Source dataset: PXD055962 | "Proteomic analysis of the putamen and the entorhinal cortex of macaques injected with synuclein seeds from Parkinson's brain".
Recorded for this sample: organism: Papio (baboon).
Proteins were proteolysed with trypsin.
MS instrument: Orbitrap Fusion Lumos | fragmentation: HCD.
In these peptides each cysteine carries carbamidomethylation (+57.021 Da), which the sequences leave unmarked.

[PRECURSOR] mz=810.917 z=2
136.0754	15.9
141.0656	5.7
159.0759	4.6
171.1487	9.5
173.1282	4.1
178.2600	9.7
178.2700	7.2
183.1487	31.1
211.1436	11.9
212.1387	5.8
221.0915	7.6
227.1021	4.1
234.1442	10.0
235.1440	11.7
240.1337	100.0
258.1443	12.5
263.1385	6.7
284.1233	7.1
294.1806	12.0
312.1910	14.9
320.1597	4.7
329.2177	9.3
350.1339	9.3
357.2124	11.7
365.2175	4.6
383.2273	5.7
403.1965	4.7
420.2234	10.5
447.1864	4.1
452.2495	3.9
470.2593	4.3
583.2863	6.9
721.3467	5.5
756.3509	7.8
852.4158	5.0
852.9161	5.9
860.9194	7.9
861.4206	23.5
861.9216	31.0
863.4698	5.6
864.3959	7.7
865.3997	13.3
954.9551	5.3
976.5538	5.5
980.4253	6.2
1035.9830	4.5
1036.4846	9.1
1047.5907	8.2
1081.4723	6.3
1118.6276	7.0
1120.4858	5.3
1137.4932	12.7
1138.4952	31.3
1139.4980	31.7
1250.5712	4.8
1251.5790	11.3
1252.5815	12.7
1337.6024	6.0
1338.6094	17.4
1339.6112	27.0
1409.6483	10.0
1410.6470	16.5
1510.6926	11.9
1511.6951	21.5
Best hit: TDANTAAIQAVLYNR (highly likely, 90%)
Modifications: none
Elemental formula: C69H113N21O24
Bonds covered: 4 of 14
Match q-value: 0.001
Neutral mass: 1619.819 Da
Residues the ladder does not order: T1-T5, Q9-R15
Identified fragments:
ion	m/z
Imm-Y	136.0754
y7	863.4698
y8	976.5538
y9	1047.5907
y10	1118.6276